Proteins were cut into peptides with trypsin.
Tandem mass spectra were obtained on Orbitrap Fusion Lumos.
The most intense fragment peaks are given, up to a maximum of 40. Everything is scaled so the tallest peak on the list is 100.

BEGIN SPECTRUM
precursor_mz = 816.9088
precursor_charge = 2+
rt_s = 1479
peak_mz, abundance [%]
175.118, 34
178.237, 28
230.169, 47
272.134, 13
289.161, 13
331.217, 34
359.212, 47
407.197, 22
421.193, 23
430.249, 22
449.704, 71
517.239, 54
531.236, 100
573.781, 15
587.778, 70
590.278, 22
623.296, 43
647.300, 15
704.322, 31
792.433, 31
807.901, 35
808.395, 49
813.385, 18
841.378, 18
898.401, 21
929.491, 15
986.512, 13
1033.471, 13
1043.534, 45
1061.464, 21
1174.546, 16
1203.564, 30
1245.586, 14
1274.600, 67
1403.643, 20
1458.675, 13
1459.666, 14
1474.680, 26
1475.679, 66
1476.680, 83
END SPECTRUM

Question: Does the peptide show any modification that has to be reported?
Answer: Yes. Modification entry: a TMT 6/10/11-plex tag on the N-terminus and carbamidomethylation on C3.

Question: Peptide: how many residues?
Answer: Its length is 13 residues.

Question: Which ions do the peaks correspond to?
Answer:
531.236	b8²⁺
449.704	b7²⁺
587.778	b9²⁺
1274.600	y12
808.395	prec-NH3²⁺
359.212	b1
230.169	intact tag
1043.534	y10
623.296	b10²⁺
807.901	prec-H2O²⁺
175.118	y1
331.217	a1
704.322	b5
792.433	y7
1203.564	y11
421.193	b6²⁺
430.249	b2
590.278	b3
1061.464	b8
898.401	b7
813.385	a6
841.378	b6
1174.546	b9
647.300	b4
929.491	y8
1245.586	b10
986.512	y9
289.161	y2
1033.471	a8
272.134	y2-NH3

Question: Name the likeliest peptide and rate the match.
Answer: [TMT6plex]-EAC[Carbamidomethyl]GGHGYLAVNR
Confidence: 99%
Could also be: none close